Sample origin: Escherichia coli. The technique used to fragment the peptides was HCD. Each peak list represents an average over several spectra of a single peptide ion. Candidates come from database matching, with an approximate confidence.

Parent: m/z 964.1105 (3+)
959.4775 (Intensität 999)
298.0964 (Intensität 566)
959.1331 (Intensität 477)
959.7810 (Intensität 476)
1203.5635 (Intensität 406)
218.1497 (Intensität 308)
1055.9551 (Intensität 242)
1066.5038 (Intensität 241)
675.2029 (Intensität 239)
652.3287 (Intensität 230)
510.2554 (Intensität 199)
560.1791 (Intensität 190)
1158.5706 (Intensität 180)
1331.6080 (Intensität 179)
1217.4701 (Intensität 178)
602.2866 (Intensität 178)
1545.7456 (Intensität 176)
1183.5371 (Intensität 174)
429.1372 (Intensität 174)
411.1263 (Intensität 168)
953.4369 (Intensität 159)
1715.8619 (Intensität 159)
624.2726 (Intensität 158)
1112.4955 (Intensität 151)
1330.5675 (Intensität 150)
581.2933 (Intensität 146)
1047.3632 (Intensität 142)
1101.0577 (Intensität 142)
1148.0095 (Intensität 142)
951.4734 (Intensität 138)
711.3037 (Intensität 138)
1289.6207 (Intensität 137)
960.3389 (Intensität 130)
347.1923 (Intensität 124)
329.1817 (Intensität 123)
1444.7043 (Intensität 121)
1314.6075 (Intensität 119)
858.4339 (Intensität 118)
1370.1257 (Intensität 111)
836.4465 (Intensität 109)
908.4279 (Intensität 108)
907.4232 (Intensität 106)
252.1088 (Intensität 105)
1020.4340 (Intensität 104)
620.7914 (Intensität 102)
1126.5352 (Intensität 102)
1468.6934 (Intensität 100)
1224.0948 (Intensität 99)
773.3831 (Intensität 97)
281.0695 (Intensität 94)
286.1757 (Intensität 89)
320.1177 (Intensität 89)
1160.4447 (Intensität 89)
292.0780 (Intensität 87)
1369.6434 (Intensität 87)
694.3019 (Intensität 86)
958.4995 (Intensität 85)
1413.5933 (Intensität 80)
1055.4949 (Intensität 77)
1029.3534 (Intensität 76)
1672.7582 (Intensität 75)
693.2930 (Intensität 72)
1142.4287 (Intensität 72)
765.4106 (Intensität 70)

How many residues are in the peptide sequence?
26 residues long.

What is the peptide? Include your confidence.
HC[Carbamidomethyl]MM[Oxidation]NGLDSIGLTLQHDDAIAAYEAK (95%)

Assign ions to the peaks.
218.1497: y2
292.0780: int(C[Carbamidomethyl]M)
298.0964: b2
329.1817: y3-H2O
347.1923: y3
411.1263: b3-H2O
429.1372: b3
510.2554: y4
581.2933: y5
602.2866: y11++
652.3287: y6
765.4106: y7
773.3831: y14++
836.4465: y8
858.4339: y16++
951.4734: y9
958.4995: y18++
1066.5038: y10
1101.0577: y21++
1203.5635: y11
1444.7043: y13
1545.7456: y14
1715.8619: y16